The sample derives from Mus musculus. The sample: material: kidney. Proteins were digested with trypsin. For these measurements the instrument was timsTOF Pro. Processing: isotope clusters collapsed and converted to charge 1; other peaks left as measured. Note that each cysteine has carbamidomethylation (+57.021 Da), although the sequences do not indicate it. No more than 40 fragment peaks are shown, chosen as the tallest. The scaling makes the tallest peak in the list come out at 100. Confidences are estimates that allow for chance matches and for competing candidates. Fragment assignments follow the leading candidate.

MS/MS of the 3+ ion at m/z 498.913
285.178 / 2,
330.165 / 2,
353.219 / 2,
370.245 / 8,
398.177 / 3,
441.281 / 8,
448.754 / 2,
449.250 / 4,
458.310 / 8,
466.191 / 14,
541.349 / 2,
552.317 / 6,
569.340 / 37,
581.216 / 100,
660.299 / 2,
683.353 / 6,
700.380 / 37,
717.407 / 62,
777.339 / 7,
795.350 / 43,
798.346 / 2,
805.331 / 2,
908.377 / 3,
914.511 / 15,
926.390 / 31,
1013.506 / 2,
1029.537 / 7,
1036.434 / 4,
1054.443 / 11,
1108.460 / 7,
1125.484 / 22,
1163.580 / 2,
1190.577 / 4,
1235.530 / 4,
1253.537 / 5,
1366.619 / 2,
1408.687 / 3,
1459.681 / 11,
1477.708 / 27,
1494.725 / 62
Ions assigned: y3 +CMR at 466.191 | y4 +D at 581.216 | y5 +K[+86.0368] at 795.350 | y5++ at 398.177 | y6 +M at 926.390 | y7 +Q at 1054.443 | y8 +A at 1125.484 | y9 +Q at 1253.537 | y10 +L at 1366.619 | b3 +KLQ at 370.245 | b4 +A at 441.281 | b5 +Q at 569.340 | b5++ at 285.178 | b6 +M at 700.380 | b7 +K[+86.0368] at 914.511 | b8 +D at 1029.537 | y5-H2O at 777.339 | y6-H2O at 908.377 | y7-H2O at 1036.434 | y8-NH3 at 1108.460 | y9-H2O at 1235.530 | b3-NH3 at 353.219 | b5-NH3 at 552.317 | b6-NH3 at 683.353 | b7-H2O++ at 448.754 | b7-NH3++ at 449.250 | parent at 1494.725 | K[+86.0368]D internal at 330.165
Candidates:
1) KLQAQMK[+86.0368]DCMR | 90%
PTMs: hydroxyisobutyrylation on K7 | Chemical formula: C60H107N19O19S3 | Calculated monoisotopic mass: 1493.7153 Da | Intensity explained: 78% | Bond coverage: 8 of 10 | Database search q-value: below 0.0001 | From protein: Myosin-9 (Myh9, Q8VDD5) | Protein positions: 1642-1652 | Protein's organism: Mus musculus | Precursor neutral mass: 1493.717 Da | Order taken from the database: C9-R11